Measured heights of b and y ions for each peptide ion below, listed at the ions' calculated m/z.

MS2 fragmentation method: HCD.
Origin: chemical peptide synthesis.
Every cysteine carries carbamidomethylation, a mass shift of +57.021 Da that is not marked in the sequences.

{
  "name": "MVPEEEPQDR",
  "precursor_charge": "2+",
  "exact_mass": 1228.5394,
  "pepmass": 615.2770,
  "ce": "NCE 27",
  "m_z": [175.1190, 231.1162, 500.2225, 515.2573, 644.2998, 773.3424, 902.3850, 999.4378],
  "RelativeIntensity": [1, 4, 100, 7, 3, 9, 5, 20],
  "ion": ["y1", "b2", "y8 2+", "y4", "y5", "y6", "y7", "y8"]
}

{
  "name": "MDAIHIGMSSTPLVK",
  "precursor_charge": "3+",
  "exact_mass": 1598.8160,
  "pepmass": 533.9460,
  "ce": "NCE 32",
  "m_z": [147.1128, 228.6627, 246.1812, 247.0747, 284.6310, 318.1118, 341.1731, 359.2653, 369.6838, 431.1959, 456.3181, 557.3657, 568.2548, 585.3210, 641.8630, 644.3978, 677.3816, 681.3389, 731.4298, 734.8951, 738.3604, 862.4703, 869.4008, 919.4918, 956.4329, 1032.5758, 1169.6348],
  "RelativeIntensity": [32, 4, 30, 39, 6, 10, 2, 4, 6, 2, 68, 11, 16, 71, 8, 17, 27, 5, 34, 74, 17, 14, 3, 100, 1, 37, 10],
  "ion": ["y1", "y4 2+", "y2", "b2", "b5 2+", "b3", "b6 2+", "y3", "b7 2+", "b4", "y4", "y5", "b5", "y11 2+", "y12 2+", "y6", "y13 2+", "b6", "y7", "y14 2+", "b7", "y8", "b8", "y9", "b9", "y10", "y11"]
}

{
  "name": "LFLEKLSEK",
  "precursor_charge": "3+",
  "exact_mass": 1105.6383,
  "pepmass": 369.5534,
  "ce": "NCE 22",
  "m_z": [147.1128, 238.6394, 261.1598, 302.6869, 363.1874, 367.2082, 423.7502, 476.2715, 497.2844, 604.3665, 733.4091, 846.4931],
  "RelativeIntensity": [4, 1, 15, 2, 6, 5, 100, 7, 95, 11, 13, 2],
  "ion": ["y1", "y4 2+", "b2", "y5 2+", "y3", "y6 2+", "y7 2+", "y4", "y8 2+", "y5", "y6", "y7"]
}

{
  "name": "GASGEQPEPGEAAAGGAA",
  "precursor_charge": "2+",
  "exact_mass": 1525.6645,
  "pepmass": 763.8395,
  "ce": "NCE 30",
  "m_z": [129.0659, 161.0921, 216.0979, 218.1135, 275.1350, 346.1721, 402.1619, 417.2092, 488.2463, 530.2205, 627.2733, 756.3159, 771.3632, 997.4585, 1039.4327, 1110.4698, 1181.5070, 1252.5441, 1309.5656, 1366.5869],
  "RelativeIntensity": [23, 36, 10, 16, 23, 14, 40, 7, 7, 63, 11, 52, 100, 48, 24, 32, 26, 12, 11, 9],
  "ion": ["b2", "y2", "b3", "y3", "y4", "y5", "b5", "y6", "y7", "b6", "b7", "b8", "y10", "y12", "b11", "b12", "b13", "b14", "b15", "b16"]
}

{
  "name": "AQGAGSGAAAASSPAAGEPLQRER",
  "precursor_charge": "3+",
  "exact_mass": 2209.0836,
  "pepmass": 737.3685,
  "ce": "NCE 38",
  "m_z": [175.1190, 200.1030, 257.1244, 304.1616, 328.1616, 385.1830, 399.7327, 460.2627, 472.2150, 492.7647, 528.2833, 563.8018, 588.3212, 600.2736, 612.3282, 655.8442, 671.3107, 699.3602, 734.8788, 742.3478, 770.3973, 798.4581, 805.9159, 813.3849, 841.4344, 869.9452, 913.4612, 927.5007, 941.9719, 977.4905, 984.5221, 1006.0012, 1055.5592, 1126.5963, 1223.6492, 1310.6812, 1397.7131, 1468.7502, 1539.7874],
  "RelativeIntensity": [50, 90, 100, 12, 8, 3, 26, 5, 5, 4, 7, 2, 4, 4, 49, 22, 2, 31, 55, 2, 63, 42, 67, 1, 24, 52, 23, 5, 56, 19, 11, 79, 5, 4, 18, 5, 8, 5, 3],
  "ion": ["y1", "b2", "b3", "y2", "b4", "b5", "y6 2+", "y3", "b6", "y8 2+", "y9 2+", "y10 2+", "y4", "b8", "y11 2+", "y12 2+", "b9", "y13 2+", "y14 2+", "b10", "y15 2+", "y6", "y16 2+", "b11", "y17 2+", "y18 2+", "y19 2+", "y7", "y20 2+", "y21 2+", "y8", "y22 2+", "y9", "y10", "y11", "y12", "y13", "y14", "y15"]
}

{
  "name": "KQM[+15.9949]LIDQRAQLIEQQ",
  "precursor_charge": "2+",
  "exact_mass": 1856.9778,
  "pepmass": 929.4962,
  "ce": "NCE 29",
  "m_z": [147.0764, 257.1608, 275.1350, 404.1776, 517.2617, 614.8177, 630.3643, 671.3597, 727.9017, 745.3913, 792.4323, 856.4616, 865.4487, 1113.6011, 1228.6467, 1341.7307, 1454.8148],
  "RelativeIntensity": [70, 10, 30, 20, 20, 30, 30, 60, 80, 50, 80, 100, 30, 60, 60, 30, 20],
  "ion": ["y1", "b2", "y2", "y3", "y4", "y10 2+", "b5", "y11 2+", "y12 2+", "b6", "b13 2+", "b14 2+", "y14 2+", "y9", "b10", "b11", "b12"]
}

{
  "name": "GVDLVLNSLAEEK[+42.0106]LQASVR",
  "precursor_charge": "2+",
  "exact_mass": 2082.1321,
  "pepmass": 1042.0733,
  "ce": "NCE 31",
  "m_z": [157.0972, 175.1190, 272.1241, 274.1874, 361.2194, 385.2082, 432.2565, 484.2766, 560.3151, 673.3992, 843.5047, 972.5472, 1101.5898, 1172.6270, 1285.7111, 1372.7430, 1486.7860, 1599.8701, 1698.9385],
  "RelativeIntensity": [3, 15, 55, 5, 24, 57, 28, 35, 30, 24, 30, 39, 58, 100, 50, 62, 77, 70, 12],
  "ion": ["b2", "y1", "b3", "y2", "y3", "b4", "y4", "b5", "y5", "y6", "y7", "y8", "y9", "y10", "y11", "y12", "y13", "y14", "y15"]
}

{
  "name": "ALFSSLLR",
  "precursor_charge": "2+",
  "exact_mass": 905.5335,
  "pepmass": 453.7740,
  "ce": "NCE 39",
  "m_z": [175.1190, 185.1284, 288.2030, 401.2871, 488.3191, 575.3511, 722.4196, 835.5036],
  "RelativeIntensity": [48, 26, 8, 7, 34, 88, 100, 2],
  "ion": ["y1", "b2", "y2", "y3", "y4", "y5", "y6", "y7"]
}

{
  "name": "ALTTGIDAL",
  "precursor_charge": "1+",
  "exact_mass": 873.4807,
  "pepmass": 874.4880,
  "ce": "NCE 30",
  "m_z": [185.1284, 286.1761, 444.2453, 557.3293, 589.3192, 672.3563, 743.3934],
  "RelativeIntensity": [39, 39, 100, 23, 20, 43, 20],
  "ion": ["b2", "b3", "b5", "b6", "y6", "b7", "b8"]
}